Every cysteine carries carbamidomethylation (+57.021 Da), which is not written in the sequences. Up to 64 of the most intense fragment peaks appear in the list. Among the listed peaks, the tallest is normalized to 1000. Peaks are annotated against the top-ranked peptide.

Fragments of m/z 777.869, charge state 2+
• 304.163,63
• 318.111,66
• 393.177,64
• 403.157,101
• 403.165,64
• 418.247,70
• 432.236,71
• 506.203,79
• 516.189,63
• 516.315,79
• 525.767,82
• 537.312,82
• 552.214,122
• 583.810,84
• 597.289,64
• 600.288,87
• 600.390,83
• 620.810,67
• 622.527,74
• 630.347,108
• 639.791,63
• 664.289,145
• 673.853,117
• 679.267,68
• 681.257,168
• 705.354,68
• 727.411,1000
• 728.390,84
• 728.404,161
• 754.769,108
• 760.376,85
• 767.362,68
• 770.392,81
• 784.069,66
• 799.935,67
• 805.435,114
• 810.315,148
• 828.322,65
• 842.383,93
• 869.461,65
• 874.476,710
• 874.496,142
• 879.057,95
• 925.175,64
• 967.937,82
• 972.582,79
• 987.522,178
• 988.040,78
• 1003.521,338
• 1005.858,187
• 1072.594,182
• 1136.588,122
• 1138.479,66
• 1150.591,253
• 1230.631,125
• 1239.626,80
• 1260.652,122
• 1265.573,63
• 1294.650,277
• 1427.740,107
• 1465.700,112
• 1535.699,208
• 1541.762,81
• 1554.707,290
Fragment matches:
mz,ion
304.163,y2
516.315,y4
630.347,y5
727.411,y6
874.476,y7
1003.521,y8
1150.591,y9
1294.650,y11
318.111,b3
552.214,b5
681.257,b6
828.322,b7
1138.479,b10
810.315,b7-H2O
Peptide: MEGSFEFPNVIQ(deam)R
Certainty: 0.98
Modifications: deamidation on Q12
Calculated monoisotopic mass: 1553.7184 Da
Intensity explained: 41%
Bond coverage: 10 of 12
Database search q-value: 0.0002
From protein: Dihydrolipoyl dehydrogenase (lpdA, A0A3M7TG06)
Residues: 72-84

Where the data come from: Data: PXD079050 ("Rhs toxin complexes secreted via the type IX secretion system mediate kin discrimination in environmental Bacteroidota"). The sample originates from Chryseobacterium nematophagum. Sample conditions: material: culture supernatant (secreted proteins); time: overnight culture; extract: TCA precipitation. Protease for the digest: trypsin. What were the spectra measured on? timsTOF HT.